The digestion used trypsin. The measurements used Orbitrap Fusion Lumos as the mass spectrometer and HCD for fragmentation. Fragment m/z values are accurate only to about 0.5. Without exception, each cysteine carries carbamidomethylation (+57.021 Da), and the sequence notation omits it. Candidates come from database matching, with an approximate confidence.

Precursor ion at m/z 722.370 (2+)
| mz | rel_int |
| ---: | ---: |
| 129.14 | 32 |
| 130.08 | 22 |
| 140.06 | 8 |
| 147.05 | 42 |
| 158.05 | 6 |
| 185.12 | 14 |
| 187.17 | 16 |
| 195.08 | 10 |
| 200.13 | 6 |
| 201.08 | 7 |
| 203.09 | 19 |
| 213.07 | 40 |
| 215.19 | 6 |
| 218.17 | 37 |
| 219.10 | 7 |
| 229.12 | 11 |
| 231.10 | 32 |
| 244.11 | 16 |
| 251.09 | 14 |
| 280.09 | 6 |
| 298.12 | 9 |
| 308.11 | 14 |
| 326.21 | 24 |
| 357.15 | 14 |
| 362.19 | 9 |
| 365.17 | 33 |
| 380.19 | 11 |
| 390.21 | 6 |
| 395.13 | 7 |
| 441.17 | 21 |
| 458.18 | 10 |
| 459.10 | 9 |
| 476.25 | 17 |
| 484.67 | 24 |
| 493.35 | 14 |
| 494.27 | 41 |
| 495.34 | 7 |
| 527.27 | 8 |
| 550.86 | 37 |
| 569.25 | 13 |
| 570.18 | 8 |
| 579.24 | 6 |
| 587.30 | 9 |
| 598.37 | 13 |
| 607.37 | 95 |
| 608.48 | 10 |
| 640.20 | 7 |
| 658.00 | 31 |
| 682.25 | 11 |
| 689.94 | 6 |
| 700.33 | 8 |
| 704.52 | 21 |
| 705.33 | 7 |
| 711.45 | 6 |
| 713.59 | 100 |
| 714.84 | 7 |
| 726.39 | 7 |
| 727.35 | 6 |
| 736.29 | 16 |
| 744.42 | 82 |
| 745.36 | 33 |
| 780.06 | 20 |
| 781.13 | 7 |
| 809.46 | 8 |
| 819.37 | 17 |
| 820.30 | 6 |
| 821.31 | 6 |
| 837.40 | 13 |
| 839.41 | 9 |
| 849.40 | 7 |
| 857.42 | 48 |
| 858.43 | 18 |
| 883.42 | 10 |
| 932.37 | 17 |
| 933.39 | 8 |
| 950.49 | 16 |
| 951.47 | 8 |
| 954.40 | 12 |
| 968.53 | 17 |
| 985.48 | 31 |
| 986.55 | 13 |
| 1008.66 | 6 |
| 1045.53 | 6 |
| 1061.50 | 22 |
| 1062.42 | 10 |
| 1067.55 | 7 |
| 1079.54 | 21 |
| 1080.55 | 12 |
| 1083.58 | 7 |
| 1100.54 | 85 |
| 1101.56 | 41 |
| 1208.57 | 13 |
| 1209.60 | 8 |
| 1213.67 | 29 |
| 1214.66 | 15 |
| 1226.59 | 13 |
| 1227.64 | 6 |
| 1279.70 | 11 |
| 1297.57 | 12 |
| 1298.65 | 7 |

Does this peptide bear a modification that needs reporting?
No, nothing to report.

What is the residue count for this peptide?
It has 12 residues.

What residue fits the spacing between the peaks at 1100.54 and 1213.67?
Subtraction gives 113.13, which matches the residue mass of leucine or isoleucine (L/I) (113.08).

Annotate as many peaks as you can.
147.05 y_1+ +K
218.17 y_2+ +A
365.17 y_3+ +F
494.27 y_4+ +E
607.37 y_5+ +L
744.42 y_6+ +H
857.42 y_7+ +L
985.48 y_8+ +Q
493.35 y_8++
1100.54 y_9+ +D
550.86 y_9++
1213.67 y_10+ +I
658.00 y_11++ +T
231.10 b_2+ +ET
587.30 b_5+ +IDQ
700.33 b_6+ +L
837.40 b_7+ +H
950.49 b_8+ +L
1079.54 b_9+ +E
1226.59 b_10+ +F
1297.57 b_11+ +A
129.14 y_1-H2O+
200.13 y_2-H2O+
201.08 y_2-NH3+
476.25 y_4-H2O+
726.39 y_6-H2O+
968.53 y_8-NH3+
1083.58 y_9-NH3+
213.07 b_2-H2O+
326.21 b_3-H2O+
441.17 b_4-H2O+
569.25 b_5-H2O+
682.25 b_6-H2O+
819.37 b_7-H2O+
1061.50 b_9-H2O+
1208.57 b_10-H2O+
1279.70 b_11-H2O+
203.09 a_2+
809.46 a_7+
713.59 precursor-H2O++
495.34 y_4+ isotope
608.48 y_5+ isotope
745.36 y_6+ isotope
858.43 y_7+ isotope
951.47 b_8+ isotope
986.55 y_8+ isotope
1062.42 b_9-H2O+ isotope
1080.55 b_9+ isotope
1101.56 y_9+ isotope
1214.66 y_10+ isotope
1227.64 b_10+ isotope
1298.65 b_11+ isotope

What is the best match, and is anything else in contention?
ETIDQLHLEFAK
Certainty: 90%
Other contenders: n/a